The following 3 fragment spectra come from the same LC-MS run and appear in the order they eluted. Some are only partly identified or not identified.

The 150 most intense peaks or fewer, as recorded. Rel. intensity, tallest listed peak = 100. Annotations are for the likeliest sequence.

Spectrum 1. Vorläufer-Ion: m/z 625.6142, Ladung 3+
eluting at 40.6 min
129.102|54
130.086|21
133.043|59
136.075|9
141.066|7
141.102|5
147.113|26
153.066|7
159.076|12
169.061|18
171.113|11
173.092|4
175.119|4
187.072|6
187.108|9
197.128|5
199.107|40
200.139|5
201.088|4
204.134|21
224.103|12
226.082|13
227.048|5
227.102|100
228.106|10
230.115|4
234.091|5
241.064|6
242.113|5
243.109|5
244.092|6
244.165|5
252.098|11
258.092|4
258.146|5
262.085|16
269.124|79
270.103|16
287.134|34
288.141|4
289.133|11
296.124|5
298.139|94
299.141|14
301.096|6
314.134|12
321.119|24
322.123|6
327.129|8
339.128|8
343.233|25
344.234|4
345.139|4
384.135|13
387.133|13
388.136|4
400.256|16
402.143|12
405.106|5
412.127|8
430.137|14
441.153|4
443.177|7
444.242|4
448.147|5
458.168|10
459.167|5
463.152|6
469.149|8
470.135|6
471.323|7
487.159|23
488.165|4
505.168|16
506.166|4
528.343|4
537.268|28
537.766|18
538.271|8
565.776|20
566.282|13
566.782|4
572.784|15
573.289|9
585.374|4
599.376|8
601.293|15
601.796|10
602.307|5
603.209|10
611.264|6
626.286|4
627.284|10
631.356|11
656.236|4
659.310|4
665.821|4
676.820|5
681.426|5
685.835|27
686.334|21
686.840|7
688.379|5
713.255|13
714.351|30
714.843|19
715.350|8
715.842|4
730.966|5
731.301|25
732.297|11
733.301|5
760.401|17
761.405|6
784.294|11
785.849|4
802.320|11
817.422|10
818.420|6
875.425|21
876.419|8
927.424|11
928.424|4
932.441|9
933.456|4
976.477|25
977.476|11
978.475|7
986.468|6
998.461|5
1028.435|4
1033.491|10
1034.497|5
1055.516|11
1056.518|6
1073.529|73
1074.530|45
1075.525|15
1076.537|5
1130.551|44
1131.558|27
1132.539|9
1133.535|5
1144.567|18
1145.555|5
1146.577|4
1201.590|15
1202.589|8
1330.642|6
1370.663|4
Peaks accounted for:
- y(1)-H2O, 129.10
- y(1)-NH3, 130.09
- immonium C(cam), 133.04
- y(1), 147.11
- a(1), 159.08
- b(2)-H2O, 226.08
- b(2), 244.09
- int. PTD-H2O, 296.12
- int. PEA, 298.14
- int. PEA iso1, 299.14
- int. PTD, 314.13
- b(3)-H2O, 327.13
- y(3), 343.23
- y(3) iso1, 344.23
- b(3), 345.14
- int. C(cam)PE, 387.13
- int. C(cam)PE iso1, 388.14
- int. DEC(cam), 405.11
- int. PTDE, 443.18
- int. C(cam)PEA, 458.17
- int. C(cam)PEA iso1, 459.17
- y(4), 471.32
- b(4)-H2O, 487.16
- b(4)-H2O iso1, 488.17
- b(4), 505.17
- y(9)^2, 537.27
- y(9)^2 iso1, 537.77
- y(9)^2 iso2, 538.27
- y(10)^2, 572.78
- y(10)^2 iso1, 573.29
- int. PTDEC(cam), 603.21
- int. PEAPTD, 611.26
- y(5), 631.36
- y(12)-H2O^2, 676.82
- y(12)^2, 685.84
- y(12)^2 iso1, 686.33
- y(12)^2 iso2, 686.84
- b(6)-H2O, 713.26
- int. PTDEC(cam)K, 731.30
- y(6), 760.40
- y(6) iso1, 761.41
- b(7)-H2O, 784.29
- y(7), 875.43
- y(8), 976.48
- y(8) iso1, 977.48
- y(8) iso2, 978.48
- y(9)-H2O, 1055.52
- y(9)-H2O iso1, 1056.52
- y(9), 1073.53
- y(9) iso1, 1074.53
- y(9) iso2, 1075.53
- y(9) iso3, 1076.54
- y(10), 1144.57
- y(12), 1370.66
Assignment: E(cam)GTC(cam)PEAPTDEC(cam)KPVK, unlikely or (cam)-EGTC(cam)PEAPTDEC(cam)KPVK, unlikely or EGTC(cam)PE(cam)APTDEC(cam)KPVK, unlikely

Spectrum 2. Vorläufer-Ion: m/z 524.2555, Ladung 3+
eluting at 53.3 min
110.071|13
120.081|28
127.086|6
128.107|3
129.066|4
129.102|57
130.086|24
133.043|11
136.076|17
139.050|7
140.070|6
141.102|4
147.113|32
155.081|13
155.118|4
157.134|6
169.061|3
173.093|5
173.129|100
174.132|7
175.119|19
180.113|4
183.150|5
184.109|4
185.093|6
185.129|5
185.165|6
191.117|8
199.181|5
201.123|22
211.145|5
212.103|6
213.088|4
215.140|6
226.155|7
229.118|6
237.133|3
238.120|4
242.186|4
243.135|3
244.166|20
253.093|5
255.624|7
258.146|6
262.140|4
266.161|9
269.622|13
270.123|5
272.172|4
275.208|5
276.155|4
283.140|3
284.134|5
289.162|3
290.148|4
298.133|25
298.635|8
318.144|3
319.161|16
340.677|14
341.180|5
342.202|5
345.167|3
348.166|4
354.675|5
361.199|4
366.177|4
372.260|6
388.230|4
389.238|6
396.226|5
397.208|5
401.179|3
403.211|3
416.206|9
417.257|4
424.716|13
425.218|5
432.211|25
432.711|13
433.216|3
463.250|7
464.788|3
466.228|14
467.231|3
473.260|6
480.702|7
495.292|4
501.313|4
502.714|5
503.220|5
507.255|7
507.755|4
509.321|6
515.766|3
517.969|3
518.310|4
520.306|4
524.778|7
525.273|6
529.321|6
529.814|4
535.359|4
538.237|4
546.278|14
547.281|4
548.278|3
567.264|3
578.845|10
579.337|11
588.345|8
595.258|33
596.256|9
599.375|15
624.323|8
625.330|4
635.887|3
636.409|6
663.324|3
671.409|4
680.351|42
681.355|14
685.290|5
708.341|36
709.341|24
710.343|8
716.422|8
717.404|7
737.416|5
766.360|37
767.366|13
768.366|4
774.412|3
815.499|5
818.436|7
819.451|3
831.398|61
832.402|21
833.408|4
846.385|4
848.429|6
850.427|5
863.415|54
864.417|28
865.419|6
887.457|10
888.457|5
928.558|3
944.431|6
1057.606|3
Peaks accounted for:
- immonium H, 110.07
- immonium Y, 136.08
- y(1), 175.12
- b(4)^2, 269.62
- b(4)^2 iso1, 270.12
- b(5)^2, 298.13
- b(5)^2 iso1, 298.64
- int. PGY, 318.14
- b(6)^2, 354.68
- y(2), 361.20
- b(3), 401.18
- y(7)^2, 432.21
- y(7)^2 iso1, 432.71
- y(7)^2 iso2, 433.22
- b(4), 538.24
- y(4), 546.28
- y(4) iso1, 547.28
- a(5), 567.26
- b(5), 595.26
- b(5) iso1, 596.26
- a(6), 680.35
- a(6) iso1, 681.36
- b(6), 708.34
- b(6) iso1, 709.34
- b(6) iso2, 710.34
- y(6), 766.36
- y(6) iso1, 767.37
- y(6) iso2, 768.37
- y(7)-NH3, 846.39
- y(7), 863.42
- y(7) iso1, 864.42
- y(7) iso2, 865.42
Assignment: (ac)-SRDHGLPGYNAWR, possible

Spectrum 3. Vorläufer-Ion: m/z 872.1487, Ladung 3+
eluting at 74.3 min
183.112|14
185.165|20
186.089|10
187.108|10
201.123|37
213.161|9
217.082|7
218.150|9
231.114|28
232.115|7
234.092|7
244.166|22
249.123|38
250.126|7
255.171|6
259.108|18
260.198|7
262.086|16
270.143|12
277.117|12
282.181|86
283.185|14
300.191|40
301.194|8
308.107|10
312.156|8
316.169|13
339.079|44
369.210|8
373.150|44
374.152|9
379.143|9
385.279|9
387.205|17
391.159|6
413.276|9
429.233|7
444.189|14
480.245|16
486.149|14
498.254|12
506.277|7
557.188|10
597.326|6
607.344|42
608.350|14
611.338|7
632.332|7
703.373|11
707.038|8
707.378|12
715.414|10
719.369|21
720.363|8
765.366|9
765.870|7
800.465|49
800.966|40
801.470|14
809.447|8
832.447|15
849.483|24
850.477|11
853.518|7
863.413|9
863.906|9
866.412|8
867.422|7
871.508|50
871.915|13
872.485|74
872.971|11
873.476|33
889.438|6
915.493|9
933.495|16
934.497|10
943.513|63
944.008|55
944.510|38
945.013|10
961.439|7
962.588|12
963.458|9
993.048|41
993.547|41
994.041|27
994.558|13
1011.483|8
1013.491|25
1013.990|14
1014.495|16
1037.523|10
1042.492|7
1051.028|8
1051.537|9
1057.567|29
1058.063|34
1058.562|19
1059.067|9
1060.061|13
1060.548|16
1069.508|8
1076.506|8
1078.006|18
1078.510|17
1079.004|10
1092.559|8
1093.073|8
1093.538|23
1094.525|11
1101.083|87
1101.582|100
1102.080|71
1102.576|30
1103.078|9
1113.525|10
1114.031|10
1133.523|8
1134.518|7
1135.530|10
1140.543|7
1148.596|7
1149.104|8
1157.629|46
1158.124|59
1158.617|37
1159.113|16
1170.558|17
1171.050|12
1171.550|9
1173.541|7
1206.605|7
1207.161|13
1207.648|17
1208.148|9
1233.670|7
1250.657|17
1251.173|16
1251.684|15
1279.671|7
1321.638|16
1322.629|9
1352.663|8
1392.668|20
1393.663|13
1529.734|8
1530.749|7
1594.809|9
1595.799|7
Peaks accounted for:
- b(2)-H2O, 183.11
- b(2), 201.12
- b(3)-H2O, 282.18
- b(3)-H2O iso1, 283.19
- b(3), 300.19
- b(3) iso1, 301.19
- int. IVTD, 429.23
- b(5)-H2O, 498.25
- b(6)-H2O, 611.34
- b(9), 943.51
- b(9) iso1, 944.51
- y(17)^2, 993.05
- y(17)^2 iso1, 993.55
- y(17)^2 iso2, 994.04
- y(20)^2, 1157.63
- y(20)^2 iso1, 1158.12
- y(20)^2 iso2, 1158.62
- y(20)^2 iso3, 1159.11
- y(21)^2, 1207.16
Assignment: SIVTDLVSQMDPHGRRTIFVLTK isolated at M+1, possible

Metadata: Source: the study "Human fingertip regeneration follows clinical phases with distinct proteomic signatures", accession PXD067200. Species of origin: Homo sapiens. Experimental condition: material: wound fluid; clinical group: fingertip amputation wound; treatment: silicone finger cap. Protease: trypsin. The mass spectrometer was Q Exactive HF.